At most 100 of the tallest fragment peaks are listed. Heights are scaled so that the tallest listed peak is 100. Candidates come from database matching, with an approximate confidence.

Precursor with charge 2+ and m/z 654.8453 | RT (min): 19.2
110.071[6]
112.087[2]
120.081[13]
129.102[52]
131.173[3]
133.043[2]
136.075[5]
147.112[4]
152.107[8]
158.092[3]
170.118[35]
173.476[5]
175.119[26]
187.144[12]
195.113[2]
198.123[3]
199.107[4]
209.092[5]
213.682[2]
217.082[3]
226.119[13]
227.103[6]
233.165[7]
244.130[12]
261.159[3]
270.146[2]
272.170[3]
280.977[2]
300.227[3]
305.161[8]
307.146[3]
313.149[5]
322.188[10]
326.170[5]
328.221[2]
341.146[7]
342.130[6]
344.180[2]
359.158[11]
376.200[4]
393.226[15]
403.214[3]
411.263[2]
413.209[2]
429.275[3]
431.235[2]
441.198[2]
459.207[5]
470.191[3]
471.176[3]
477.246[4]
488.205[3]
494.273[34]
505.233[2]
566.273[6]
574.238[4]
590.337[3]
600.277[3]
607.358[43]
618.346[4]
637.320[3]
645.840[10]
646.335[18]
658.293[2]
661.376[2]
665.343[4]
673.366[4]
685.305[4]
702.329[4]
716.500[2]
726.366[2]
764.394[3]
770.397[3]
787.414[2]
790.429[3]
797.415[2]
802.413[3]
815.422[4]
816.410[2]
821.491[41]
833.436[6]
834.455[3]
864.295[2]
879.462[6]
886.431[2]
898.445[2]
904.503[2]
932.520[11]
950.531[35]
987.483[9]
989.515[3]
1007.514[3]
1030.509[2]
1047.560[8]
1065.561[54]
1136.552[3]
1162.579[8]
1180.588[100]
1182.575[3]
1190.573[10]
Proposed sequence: KDDEK(hib)LTAFR
Confidence in the match: very likely
Mods: hydroxyisobutyrylation on K5 | Molecular formula: C57H93N15O20 | Calculated mass: 1307.6721 Da | Precursor mass error: +3.0 ppm | Intensity explained: 64% | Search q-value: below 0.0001 | Source protein: NADH dehydrogenase [ubiquinone] 1 beta subcomplex subunit 1 (Ndufb1, P0DN34) | Location: 29-38 | Taxon: Mus musculus | Neutral mass: 1307.676 Da | Residues whose order the peaks leave open: none
Fragment matches: 1180.588 -> y9, 1065.561 -> y8, 607.358 -> y5, 821.491 -> y6, 950.531 -> y7, 494.273 -> y4, 175.119 -> y1, 646.335 -> precursor-NH3++, 393.226 -> y3, 120.081 -> F immonium, 226.119 -> b2-H2O, 244.130 -> b2, 932.520 -> y7-H2O, 359.158 -> b3, 645.840 -> precursor-H2O++, 322.188 -> y2, 1162.579 -> y9-H2O, 305.161 -> y2-NH3, 341.146 -> b3-H2O, 342.130 -> b3-NH3, 227.103 -> b2-NH3, 459.207 -> int. DEK(hib), 326.170 -> int. EK(hib)-H2O, 477.246 -> y4-NH3, 815.422 -> b6, 376.200 -> y3-NH3, 702.329 -> b5, 685.305 -> b5-NH3, 574.238 -> int. DDEK(hib), 471.176 -> b4-NH3, 488.205 -> b4, 470.191 -> b4-H2O, 590.337 -> y5-NH3, 158.092 -> y1-NH3, 429.275 -> int. K(hib)LT, 344.180 -> int. EK(hib), 112.087 -> R-NH3 immonium, 441.198 -> int. DEK(hib)-H2O, 411.263 -> int. K(hib)LT-H2O

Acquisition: The sample originates from Mus musculus. Digestion protease: trypsin. Instrument: Q Exactive Plus, HCD.